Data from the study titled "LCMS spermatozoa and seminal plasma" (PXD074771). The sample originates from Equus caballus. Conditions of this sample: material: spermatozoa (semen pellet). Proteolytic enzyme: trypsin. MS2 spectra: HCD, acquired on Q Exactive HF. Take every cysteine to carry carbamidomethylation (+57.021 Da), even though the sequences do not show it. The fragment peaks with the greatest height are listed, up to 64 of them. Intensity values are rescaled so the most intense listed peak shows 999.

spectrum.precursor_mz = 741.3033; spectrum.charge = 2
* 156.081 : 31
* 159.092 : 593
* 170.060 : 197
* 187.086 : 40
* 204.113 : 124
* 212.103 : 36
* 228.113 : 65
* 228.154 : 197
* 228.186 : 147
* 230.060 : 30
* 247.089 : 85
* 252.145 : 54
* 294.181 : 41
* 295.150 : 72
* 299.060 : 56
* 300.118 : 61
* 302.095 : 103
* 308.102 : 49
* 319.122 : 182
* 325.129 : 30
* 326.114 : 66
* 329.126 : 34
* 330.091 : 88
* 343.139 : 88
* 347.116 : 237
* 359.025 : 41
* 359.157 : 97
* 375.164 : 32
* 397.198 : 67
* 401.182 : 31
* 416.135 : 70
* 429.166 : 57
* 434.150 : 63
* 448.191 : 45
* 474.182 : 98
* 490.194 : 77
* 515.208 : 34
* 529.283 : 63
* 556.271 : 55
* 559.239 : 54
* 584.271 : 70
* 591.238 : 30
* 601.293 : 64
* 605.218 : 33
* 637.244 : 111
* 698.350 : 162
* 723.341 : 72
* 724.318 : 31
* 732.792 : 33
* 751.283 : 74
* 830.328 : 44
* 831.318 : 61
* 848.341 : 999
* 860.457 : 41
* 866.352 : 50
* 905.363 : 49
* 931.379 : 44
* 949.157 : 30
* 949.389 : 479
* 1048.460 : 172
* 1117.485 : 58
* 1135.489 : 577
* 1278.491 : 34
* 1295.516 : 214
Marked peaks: 159.09: imm(W), 212.10: int(PN), 319.12: a2, 347.12: b2, 359.16: y3, 375.16: int(PNY), 416.14: b3-H2O, 434.15: b3, 474.18: y4, 490.19: int(PNYD), 515.21: b4-H2O, 559.24: y10-H2O^2, 637.24: y5, 732.79: precursor-NH3^2, 751.28: y6, 830.33: y7-H2O, 831.32: y7-NH3, 848.34: y7, 931.38: y8-H2O, 949.39: y8, 1048.46: y9, 1117.49: y10-H2O, 1135.49: y10, 1278.49: y11-NH3, 1295.52: y11
Ranked matches:
  WCSVTPNYDD(-h2o)DK, 40%
  WCSVTPNYDDD(-h2o)K, 40%
Precursor neutral mass: 1480.592 Da